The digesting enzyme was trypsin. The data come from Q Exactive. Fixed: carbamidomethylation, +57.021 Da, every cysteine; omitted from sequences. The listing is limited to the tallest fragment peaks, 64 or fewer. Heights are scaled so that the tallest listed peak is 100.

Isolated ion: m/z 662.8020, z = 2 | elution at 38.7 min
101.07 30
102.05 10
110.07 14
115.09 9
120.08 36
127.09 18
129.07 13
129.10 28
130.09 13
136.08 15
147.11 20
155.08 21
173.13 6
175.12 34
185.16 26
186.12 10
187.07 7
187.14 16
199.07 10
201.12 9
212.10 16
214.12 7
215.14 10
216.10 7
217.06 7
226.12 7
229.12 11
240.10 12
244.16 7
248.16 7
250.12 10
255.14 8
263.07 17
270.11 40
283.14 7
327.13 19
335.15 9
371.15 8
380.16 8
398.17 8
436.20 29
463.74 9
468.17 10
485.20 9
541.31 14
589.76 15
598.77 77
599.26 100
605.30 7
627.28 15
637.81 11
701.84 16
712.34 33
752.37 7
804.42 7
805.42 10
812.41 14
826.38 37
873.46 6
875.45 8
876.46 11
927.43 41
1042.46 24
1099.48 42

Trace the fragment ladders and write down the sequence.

Since the precursor at m/z 662.8020 has charge 2+, its neutral mass is 1323.589 Da.

Start at 19.018 (water plus a proton) and follow the y series from the C-terminus:
y1 175.12: +156.10 = R
y2 335.15: +160.03 = C(+57.02)
y3 436.20: +101.05 = T
y4 599.26: +163.06 = Y
y5 712.34: +113.08 = L/I
y6 826.38: +114.04 = N
y7 927.43: +101.05 = T
y8 1042.46: +115.03 = D
y9 1099.48: +57.02 = G
Gap from the last y ion to MH+: 225.12 = a gap, perhaps P + Q

b ladder from the N-terminus, baseline proton = 1.007:
b? 129.07: +128.06 = a gap, perhaps Q, or A + G
b? 226.12: +97.05 = P
b? 283.14: +57.02 = G
b? 398.17: +115.03 = D

Sequence with mass gaps: [128.06]PGDTNLYTCR. Read L as L or I.

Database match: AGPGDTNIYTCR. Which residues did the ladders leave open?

AG accounts for the 128.06 gap (calc. 128.059).
Its calculated mass is 1323.588 Da, and the precursor gives 1323.589.

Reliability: near certain, 99%
Assignments: y1 = 175.12, y2 = 335.15, y3 = 436.20, y4 = 599.26, y5 = 712.34, y6 = 826.38, y7 = 927.43, y8 = 1042.46, y9 = 1099.48, y10++ = 598.77, y11++ = 627.28, b2 = 129.07, b3 = 226.12, b4 = 283.14, b5 = 398.17, y10-H2O++ = 589.76, b5-H2O = 380.16, a2 = 101.07, a4 = 255.14, int GP-CO = 127.09, int GP = 155.08, int GPG = 212.10, int TN = 216.10, int PGD = 270.11, int GPGD = 327.13, int PGDT = 371.15, int PGDTN = 485.20, imm Y = 136.08